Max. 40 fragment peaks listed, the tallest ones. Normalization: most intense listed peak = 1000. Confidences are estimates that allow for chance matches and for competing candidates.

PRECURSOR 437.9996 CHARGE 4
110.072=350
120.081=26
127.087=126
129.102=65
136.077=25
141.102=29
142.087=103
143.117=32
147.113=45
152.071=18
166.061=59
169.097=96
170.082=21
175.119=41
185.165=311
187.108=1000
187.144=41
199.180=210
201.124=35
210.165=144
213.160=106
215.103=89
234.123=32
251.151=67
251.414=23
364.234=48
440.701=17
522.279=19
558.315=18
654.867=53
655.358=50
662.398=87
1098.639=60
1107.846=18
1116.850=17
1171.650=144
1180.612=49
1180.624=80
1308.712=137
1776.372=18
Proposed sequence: DVLIHGLIRDEQGRK, 90%
Chemical formula: C75H129N25O23
Calculated mass: 1747.9693 Da
Matched intensity: 62%
Cleavages seen: 4 of 14
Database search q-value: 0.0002
Protein match: Valine--tRNA ligase (valS, Q05873)
Location: 511-525
Taxon: Bacillus subtilis
Order not fixed by the main ion series: D1-V2, G6-R14
Peak assignments: 110.07 [immonium H]; 129.10 [y1-H2O]; 147.11 [y1]; 185.17 [internal VL-CO]; 187.11 [a2]; 213.16 [internal VL]; 215.10 [b2]; 251.15 [internal IH]; 364.23 [internal LIH]; 558.32 [b10-NH3(2+)]; 654.87 [y11(2+)]; 1171.65 [y10]; 1308.71 [y11]

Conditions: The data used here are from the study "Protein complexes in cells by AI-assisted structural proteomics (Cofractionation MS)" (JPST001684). Sample from Bacillus subtilis subsp. subtilis str. 168. Digestion was done with trypsin. Spectra from Q Exactive.